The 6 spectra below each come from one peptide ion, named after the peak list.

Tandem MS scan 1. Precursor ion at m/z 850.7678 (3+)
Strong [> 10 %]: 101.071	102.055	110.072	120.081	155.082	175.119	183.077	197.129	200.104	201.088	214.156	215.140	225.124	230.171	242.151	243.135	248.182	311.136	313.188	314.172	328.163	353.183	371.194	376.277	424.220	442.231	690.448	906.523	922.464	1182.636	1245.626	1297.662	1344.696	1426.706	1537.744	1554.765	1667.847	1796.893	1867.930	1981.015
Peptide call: ELQAQIAELQEDFESEK(tmt)ASR, very high
Calculated monoisotopic mass: 2549.2812 Da
Matched intensity: 82%
Protein: Myosin-10 (MYH10, P35580)
Fragment annotation: immonium Q 101.07; a1 102.06; immonium F 120.08; y1 175.12; internal AE-H2O 183.08; internal QA 200.10; internal AE 201.09; internal LQ-CO 214.16; a2 215.14; b2-H2O 225.12; whole tag 230.17; internal LQ 242.15; b2 243.14; internal LQA 313.19; internal IAE 314.17; internal QAQ 328.16; b3-H2O 353.18; b3 371.19; b4-H2O 424.22; b4 442.23; y4 690.45; y6 906.52; y8 1182.64; y9 1297.66; y10 1426.71; y11-NH3 1537.74; y11 1554.77; y12 1667.85; y13 1796.89; y14 1867.93; y15 1981.02

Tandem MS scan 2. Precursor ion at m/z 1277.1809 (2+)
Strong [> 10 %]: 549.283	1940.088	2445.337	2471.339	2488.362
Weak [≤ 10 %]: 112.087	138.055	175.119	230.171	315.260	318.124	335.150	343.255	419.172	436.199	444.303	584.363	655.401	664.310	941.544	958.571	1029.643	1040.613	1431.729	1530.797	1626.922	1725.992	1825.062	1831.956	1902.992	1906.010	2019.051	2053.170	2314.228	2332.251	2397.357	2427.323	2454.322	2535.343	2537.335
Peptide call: (tmt)-LTGM(ox)AFRVPTANVSVVDLTC(cam)R isolated at M+1, high
Calculated monoisotopic mass: 2551.3454 Da
Matched intensity: 38%
Protein: Glyceraldehyde-3-phosphate dehydrogenase (GAPDH, P04406)
Fragment annotation: immonium R-NH3 112.09; y1 175.12; whole tag 230.17; a1 315.26; y2-NH3 318.12; y2 335.15; b1 343.26; y3-NH3 419.17; y3 436.20; b2 444.30; y4 549.28; b4-CH4SO 584.36; b5-CH4SO 655.40; y5 664.31; b7-CH4SO 958.57; y13 1431.73; y14 1530.80; b14-CH4SO 1626.92; b15-CH4SO 1725.99; b16-CH4SO 1825.06; b17-CH4SO 1940.09; b18-CH4SO 2053.17

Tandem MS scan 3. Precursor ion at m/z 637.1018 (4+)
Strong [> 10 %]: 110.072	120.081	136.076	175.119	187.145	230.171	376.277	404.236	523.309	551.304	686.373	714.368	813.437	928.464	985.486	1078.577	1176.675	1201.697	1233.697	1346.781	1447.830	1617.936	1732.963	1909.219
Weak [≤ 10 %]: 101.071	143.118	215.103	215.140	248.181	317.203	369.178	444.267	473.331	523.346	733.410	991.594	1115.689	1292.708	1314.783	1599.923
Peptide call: (tmt)-SSFYVN(deam)GLTLGGQK(tmt)C(cam)SVIR, very high
Calculated monoisotopic mass: 2544.3776 Da
Matched intensity: 76%
Protein: Profilin-1 (PFN1, P07737)
Fragment annotation: immonium Q 101.07; immonium F 120.08; immonium Y 136.08; y1 175.12; internal LT-CO 187.15; internal VN(deam) 215.10; internal LT 215.14; whole tag 230.17; b1 317.20; b2 404.24; a3 523.31; b3 551.30; a4 686.37; b4 714.37; b5 813.44; b6 928.46; b7 985.49; y6 991.59; y8 1176.68; y9 1233.70; y10 1346.78; y11 1447.83; y13-H2O 1599.92; y13 1617.94; y14 1732.96

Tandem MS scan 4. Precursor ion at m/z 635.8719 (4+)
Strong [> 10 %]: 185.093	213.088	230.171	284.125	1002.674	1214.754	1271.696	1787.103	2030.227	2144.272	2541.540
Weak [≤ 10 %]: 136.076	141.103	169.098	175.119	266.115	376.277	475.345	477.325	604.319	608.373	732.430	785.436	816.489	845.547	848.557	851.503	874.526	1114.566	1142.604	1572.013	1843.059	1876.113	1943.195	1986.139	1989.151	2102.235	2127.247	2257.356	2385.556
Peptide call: DPALNSGVSQK(tmt)PDPAK(tmt)TK(tmt), very high
Calculated monoisotopic mass: 2539.4578 Da
Matched intensity: 71%
Protein: DNA topoisomerase 2-alpha (TOP2A, P11388)
Fragment annotation: internal PA-CO 141.10; internal PA 169.10; a2 185.09; b2 213.09; whole tag 230.17; b3-H2O 266.12; b3 284.13; y1 376.28; y2 477.33; y5 1002.67; y7 1214.75; y8 1572.01; y10 1787.10; y12 1943.20; y13 2030.23; y14-NH3 2127.25; y14 2144.27; y15 2257.36

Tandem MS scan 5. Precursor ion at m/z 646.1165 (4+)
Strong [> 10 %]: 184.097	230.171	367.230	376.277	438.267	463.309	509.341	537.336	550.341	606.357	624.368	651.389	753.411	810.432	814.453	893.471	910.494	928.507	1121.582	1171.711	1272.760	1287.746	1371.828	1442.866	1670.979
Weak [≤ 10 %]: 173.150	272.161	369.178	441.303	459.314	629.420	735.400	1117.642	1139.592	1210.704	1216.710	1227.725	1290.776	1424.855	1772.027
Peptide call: (tmt)-HAVSEGTK(succ)AVTK(tmt)YTSSK(tmt), high
Calculated monoisotopic mass: 2580.4368 Da
Matched intensity: 78%
Fragment annotation: whole tag 230.17; internal AVT 272.16; b1 367.23; y1 376.28; b2 438.27; internal TK(tmt)-H2O 441.30; internal TK(tmt) 459.31; y2 463.31; a3 509.34; b3 537.34; y3 550.34; b4-H2O 606.36; b4 624.37; internal AVTK(tmt) 629.42; y4 651.39; b5-H2O 735.40; b5 753.41; b6 810.43; y5 814.45; b7-H2O 893.47; b8-H2O 1121.58; b8 1139.59; y6 1171.71; y7 1272.76; y8 1371.83; y9-H2O 1424.86; y9 1442.87; y10 1670.98; y11 1772.03

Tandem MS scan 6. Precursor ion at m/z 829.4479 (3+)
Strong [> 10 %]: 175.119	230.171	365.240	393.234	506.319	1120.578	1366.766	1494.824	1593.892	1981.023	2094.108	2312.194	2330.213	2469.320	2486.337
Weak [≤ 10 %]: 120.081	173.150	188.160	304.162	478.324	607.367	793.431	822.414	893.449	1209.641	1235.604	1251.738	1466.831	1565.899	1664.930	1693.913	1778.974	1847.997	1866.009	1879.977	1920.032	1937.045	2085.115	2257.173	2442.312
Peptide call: (tmt)-YITGETK(tmt)DQVANSAFVER, very high
Calculated monoisotopic mass: 2485.3218 Da
Matched intensity: 79%
Protein: Heat shock protein HSP 90-alpha (HSP90AA1, P07900)
Fragment annotation: immonium F 120.08; y1 175.12; whole tag 230.17; y2 304.16; a1 365.24; b1 393.23; a2 478.32; b2 506.32; b3 607.37; b5 793.43; y7 822.41; y8 893.45; y10 1120.58; y11 1235.60; b7 1251.74; b8 1366.77; a9 1466.83; b9 1494.82; a10 1565.90; b10 1593.89; b11 1664.93; y13 1693.91; b12 1778.97; b13-H2O 1848.00; b13 1866.01; y15 1879.98; b14-NH3 1920.03; b14 1937.05; y16 1981.02; y17 2094.11; precursor 2486.34

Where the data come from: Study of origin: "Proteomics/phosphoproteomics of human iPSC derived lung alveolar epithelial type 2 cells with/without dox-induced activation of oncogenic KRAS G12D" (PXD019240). This one is from Homo sapiens. Protease used: trypsin. Instrument used: Q Exactive HF-X. These are deconvoluted peaks, so an ion of higher charge, the precursor included, can appear at its 1+ m/z.